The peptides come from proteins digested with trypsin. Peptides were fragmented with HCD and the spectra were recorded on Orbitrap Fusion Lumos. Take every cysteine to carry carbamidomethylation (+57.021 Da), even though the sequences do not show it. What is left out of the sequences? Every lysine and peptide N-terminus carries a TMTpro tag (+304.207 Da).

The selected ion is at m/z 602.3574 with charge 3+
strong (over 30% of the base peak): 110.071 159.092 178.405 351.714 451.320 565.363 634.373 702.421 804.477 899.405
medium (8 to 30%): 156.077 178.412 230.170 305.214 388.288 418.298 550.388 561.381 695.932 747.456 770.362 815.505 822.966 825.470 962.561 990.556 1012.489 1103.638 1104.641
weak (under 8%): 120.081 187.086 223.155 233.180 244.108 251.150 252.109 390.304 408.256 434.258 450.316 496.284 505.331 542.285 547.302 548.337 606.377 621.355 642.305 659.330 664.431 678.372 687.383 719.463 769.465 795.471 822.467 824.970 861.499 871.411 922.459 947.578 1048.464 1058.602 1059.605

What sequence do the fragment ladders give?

Precursor m/z = 602.3574, charge = 3+, neutral mass = 1804.050 Da.

y series, C-terminal end first, starting from the mass of water plus a proton (19.018):
y1 451.320: +432.302 = K(+304.21)
y2 565.363: +114.043 = N
y3 702.421: +137.058 = H
y4 815.505: +113.084 = L/I
y6 1058.602: +243.097 = a gap that fits D + Q, or E + N, or G + W (order open)
From: last y ion; to: whole peptide (MH+); difference: 746.46 = an open gap

b ladder, read from the N-terminal end, beginning with a proton (1.007):
b1 418.298: +417.291 = L/I with the terminal +304.21
b2 505.331: +87.033 = S
b3 634.373: +129.042 = E
b4 747.456: +113.083 = L/I
b5 804.477: +57.021 = G
b6 990.556: +186.079 = W
b7 1103.638: +113.082 = L/I
The whole peptide (MH+ - H2O) lies 683.41 above the last b ion, matching an open gap

The peptide assignment is LSELGWLHNK, for which the calculated mass is 1804.049 Da. Caveat: nothing in these steps tells L from I.

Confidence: confident
Ion assignments:
m/z 451.320: y1
m/z 565.363: y2
m/z 702.421: y3
m/z 351.714: y3++
m/z 815.505: y4
m/z 408.256: y4++
m/z 1058.602: y6
m/z 418.298: b1
m/z 505.331: b2
m/z 634.373: b3
m/z 747.456: b4
m/z 804.477: b5
m/z 990.556: b6
m/z 1103.638: b7
m/z 548.337: y2-NH3
m/z 390.304: a1
m/z 606.377: a3
m/z 719.463: a4
m/z 962.561: a6
m/z 223.155: internal-LH-CO
m/z 244.108: internal-GW
m/z 251.150: internal-LH
m/z 252.109: internal-HN
m/z 110.071: immonium H
m/z 159.092: immonium W
m/z 305.214: intact tag
m/z 1059.605: y6 13C
m/z 1104.641: b7 13C